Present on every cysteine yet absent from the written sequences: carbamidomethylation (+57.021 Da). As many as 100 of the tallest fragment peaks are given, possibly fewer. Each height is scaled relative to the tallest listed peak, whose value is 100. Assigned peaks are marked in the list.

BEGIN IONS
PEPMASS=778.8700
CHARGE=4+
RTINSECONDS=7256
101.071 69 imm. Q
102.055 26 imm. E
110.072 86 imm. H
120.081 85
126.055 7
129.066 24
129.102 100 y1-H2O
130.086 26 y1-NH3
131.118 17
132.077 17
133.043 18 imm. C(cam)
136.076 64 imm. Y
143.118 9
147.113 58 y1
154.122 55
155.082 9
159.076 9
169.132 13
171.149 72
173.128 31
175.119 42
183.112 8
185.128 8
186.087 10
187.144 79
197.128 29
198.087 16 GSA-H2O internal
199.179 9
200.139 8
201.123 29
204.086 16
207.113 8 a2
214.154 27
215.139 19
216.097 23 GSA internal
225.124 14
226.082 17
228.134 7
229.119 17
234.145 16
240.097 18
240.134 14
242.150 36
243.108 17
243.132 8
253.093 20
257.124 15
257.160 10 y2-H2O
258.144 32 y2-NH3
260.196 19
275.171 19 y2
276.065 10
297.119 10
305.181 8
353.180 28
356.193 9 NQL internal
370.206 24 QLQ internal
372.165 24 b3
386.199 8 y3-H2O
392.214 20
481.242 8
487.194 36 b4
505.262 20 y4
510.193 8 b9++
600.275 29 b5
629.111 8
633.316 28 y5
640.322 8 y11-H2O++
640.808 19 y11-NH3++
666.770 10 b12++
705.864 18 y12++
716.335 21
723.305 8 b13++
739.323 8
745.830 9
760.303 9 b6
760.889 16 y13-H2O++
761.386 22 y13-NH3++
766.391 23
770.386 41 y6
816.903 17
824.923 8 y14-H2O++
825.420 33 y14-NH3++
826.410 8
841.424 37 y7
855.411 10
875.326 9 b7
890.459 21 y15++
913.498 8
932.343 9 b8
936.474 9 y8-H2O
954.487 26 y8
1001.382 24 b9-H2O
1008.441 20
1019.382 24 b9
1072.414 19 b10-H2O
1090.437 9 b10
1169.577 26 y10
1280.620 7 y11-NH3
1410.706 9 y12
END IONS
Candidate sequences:
* AYHDLCDGSANQLQQLQSQLAHQTEQK selected as M+1 | fairly high, 90%
PTMs: only the fixed ones; Monoisotopic mass: 3110.4476 Da; Protein's organism: Homo sapiens; Residues the ladder does not order: A1-H3, N11-Q12, L16-Q17, S18-Q19, T24-E25

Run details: The sample under study is from Homo sapiens. Conditions of this sample: material: peripheral blood mononuclear cells; treatment: inflammatory stimulation plus dexamethasone; extract: nuclear proteins; method: Q Exactive LC-MS/MS. Digestion was done with trypsin. How were the ions fragmented? By HCD.